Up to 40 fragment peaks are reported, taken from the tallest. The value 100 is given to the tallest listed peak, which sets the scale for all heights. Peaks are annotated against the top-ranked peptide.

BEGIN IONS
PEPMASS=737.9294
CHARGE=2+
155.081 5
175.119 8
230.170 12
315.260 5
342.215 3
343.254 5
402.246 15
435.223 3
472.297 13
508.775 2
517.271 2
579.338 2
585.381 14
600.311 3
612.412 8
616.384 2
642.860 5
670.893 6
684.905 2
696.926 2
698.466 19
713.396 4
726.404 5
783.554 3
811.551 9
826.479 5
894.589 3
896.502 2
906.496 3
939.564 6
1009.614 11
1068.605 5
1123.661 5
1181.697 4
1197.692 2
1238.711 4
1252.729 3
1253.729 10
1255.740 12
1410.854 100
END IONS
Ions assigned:
- 175.119: y1+
- 402.246: y3+
- 517.271: y4+
- 343.254: b1+
- 472.297: b2+
- 585.381: b3+
- 698.466: b4+
- 811.551: b5+
- 600.311: y5-CH4SO+
- 713.396: y6-CH4SO+
- 826.479: y7-CH4SO+
- 939.564: y8-CH4SO+
- 1068.605: y9-CH4SO+
- 894.589: b6-CH4SO+
- 1009.614: b7-CH4SO+
- 1123.661: b8-CH4SO+
- 315.260: a1+
- 783.554: a5+
- 230.170: whole tag
Best candidate: [TMT6plex]-LELLLM[Oxidation]DNLR (very strong, 99%)
Modified residues: a TMT 6/10/11-plex tag on the N-terminus and oxidation on M6
Molecular formula: C62[13C]4H116N15[15N]O19S
Calculated monoisotopic mass: 1473.8428 Da
Explained intensity: 44%
Stretches of unproven order: N8-L9

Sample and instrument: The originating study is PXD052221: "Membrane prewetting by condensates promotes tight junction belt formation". The specimen is from Canis lupus familiaris. The sample: strain: MDCK-II. The proteins were cleaved with trypsin. Mass spectrometer used: Orbitrap Fusion Lumos.